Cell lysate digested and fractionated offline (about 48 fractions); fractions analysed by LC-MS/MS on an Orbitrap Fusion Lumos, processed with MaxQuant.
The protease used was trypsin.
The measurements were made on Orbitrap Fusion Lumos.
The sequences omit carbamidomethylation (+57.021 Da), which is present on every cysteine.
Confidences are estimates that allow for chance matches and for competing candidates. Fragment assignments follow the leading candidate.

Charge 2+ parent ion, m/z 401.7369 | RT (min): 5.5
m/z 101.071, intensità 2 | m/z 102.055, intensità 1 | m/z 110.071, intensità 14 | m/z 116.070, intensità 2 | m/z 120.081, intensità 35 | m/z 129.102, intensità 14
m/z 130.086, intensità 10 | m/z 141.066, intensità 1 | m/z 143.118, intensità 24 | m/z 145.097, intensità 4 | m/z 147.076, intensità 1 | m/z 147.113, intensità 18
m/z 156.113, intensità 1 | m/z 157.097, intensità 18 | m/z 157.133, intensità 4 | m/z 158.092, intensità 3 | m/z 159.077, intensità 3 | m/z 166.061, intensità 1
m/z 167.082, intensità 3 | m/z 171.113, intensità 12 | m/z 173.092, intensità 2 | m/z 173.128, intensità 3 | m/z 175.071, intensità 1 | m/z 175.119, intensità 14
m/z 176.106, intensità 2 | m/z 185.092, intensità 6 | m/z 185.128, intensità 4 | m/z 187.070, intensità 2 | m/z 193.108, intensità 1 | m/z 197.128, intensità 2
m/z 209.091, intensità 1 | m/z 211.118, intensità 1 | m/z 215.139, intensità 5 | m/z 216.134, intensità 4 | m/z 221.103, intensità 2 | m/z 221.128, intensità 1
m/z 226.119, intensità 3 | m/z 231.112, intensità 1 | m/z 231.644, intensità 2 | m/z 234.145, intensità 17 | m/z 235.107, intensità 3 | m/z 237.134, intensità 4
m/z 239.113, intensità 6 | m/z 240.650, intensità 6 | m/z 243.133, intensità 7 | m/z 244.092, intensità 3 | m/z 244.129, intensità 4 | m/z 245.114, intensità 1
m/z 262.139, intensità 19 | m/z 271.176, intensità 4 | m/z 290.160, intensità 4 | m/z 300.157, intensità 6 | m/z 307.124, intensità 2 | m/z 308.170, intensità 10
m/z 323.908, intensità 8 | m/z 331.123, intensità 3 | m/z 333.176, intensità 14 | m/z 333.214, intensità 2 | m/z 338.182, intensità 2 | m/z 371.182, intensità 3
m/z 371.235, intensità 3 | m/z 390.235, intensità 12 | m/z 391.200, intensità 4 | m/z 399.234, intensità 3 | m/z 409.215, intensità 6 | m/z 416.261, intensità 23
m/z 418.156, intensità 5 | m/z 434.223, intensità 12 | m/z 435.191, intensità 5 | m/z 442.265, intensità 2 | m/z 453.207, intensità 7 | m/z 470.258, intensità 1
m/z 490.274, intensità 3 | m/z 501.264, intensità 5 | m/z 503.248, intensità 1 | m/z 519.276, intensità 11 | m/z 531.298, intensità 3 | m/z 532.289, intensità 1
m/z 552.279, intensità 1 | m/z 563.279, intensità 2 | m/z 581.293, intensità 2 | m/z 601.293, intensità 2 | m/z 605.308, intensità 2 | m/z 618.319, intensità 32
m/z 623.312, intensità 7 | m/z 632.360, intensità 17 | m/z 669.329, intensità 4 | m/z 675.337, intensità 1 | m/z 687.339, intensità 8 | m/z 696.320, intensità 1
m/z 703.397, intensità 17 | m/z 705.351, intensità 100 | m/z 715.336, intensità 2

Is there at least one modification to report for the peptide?
None to report.

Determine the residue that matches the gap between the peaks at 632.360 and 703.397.
The gap amounts to 71.037; the matching residue is alanine (A) at residue mass 71.037.

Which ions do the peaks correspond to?
147.113 y1 +K, 234.145 y2 +S, 333.214 y3 +V, 390.235 y4 +G, 519.276 y5 +E, 632.360 y6 +L, 703.397 y7 +A, 171.113 b2 +VA, 470.258 b5 +LEG, 129.102 y1-H2O, 130.086 y1-NH3, 216.134 y2-H2O, 501.264 y5-H2O, 308.170 y6-NH3^2, 143.118 a2, 442.265 a5, 226.119 internal GVS-H2O, 244.129 internal GVS, 300.157 internal LEG, 102.055 immonium E

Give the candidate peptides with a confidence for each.
VALEGVSK
ID confidence: 99%
Lower-ranked matches: none

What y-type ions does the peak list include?
y1, y2, y3, y4, y5, y6 and y7.

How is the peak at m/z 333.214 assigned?
m/z 333.214 = y3; the last 3 residues (VSK), charge 1+.

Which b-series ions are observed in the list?
b2 and b5.